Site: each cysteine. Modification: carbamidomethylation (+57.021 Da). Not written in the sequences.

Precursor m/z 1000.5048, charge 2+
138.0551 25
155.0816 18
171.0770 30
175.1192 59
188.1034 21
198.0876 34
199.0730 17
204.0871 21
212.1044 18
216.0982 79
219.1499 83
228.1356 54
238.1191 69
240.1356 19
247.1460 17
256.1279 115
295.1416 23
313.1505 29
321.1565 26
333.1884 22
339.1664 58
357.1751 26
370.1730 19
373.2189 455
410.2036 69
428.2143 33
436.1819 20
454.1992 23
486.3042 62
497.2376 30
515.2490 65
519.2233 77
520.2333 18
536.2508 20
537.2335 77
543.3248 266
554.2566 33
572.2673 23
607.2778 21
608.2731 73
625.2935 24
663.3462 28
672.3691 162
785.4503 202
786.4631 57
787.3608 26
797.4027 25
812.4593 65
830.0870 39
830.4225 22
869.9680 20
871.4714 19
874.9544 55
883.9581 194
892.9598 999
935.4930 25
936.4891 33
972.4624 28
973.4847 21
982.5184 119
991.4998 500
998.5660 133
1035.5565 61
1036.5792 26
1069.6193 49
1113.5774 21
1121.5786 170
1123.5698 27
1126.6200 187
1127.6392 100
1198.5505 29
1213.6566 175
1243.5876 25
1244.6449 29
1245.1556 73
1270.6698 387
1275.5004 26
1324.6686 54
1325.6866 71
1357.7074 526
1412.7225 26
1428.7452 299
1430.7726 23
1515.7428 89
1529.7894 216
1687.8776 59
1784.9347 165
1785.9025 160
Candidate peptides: {"QSPGTTASGSGANVLEGLPTR": "firm"}
Molecular formula: C82H138N26O32
Share of listed intensity explained: 71%
Bond coverage: 17 of 20
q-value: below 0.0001
Precursor neutral mass: 1998.995 Da
Order not shown by the fragments: G11-A12, N13-V14, P19-T20
Fragment annotation: 892.96 y19^2, 1357.71 y14, 991.50 prec-H2O^2, 373.22 y3, 1270.67 y13, 1428.75 y15, 543.32 y5, 1529.79 y16, 785.45 y7, 883.96 y19-H2O^2, 1126.62 y11, 1213.66 y12, 1784.93 y19, 672.37 y6, 998.57 y9, 256.13 PGT internal, 216.10 b2, 238.12 PGT-H2O internal, 515.25 PGTTAS internal, 486.30 y4, 175.12 y1, 1687.88 y18, 198.09 b2-H2O, 428.21 PGTTA internal, 936.49 y20^2, 554.26 b6-H2O, 313.15 b3, 357.18 PGTT internal, 787.36 b9, 625.29 b7-H2O, 295.14 b3-H2O, 454.20 b5-NH3, 572.27 b6, 188.10 a2, 370.17 b4, 155.08 PG internal, 199.07 b2-NH3

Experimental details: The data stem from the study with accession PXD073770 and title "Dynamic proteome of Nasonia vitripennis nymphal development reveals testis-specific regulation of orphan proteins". The sample originates from Nasonia vitripennis. The digesting enzyme was trypsin. The mass spectrometer was Q Exactive HF.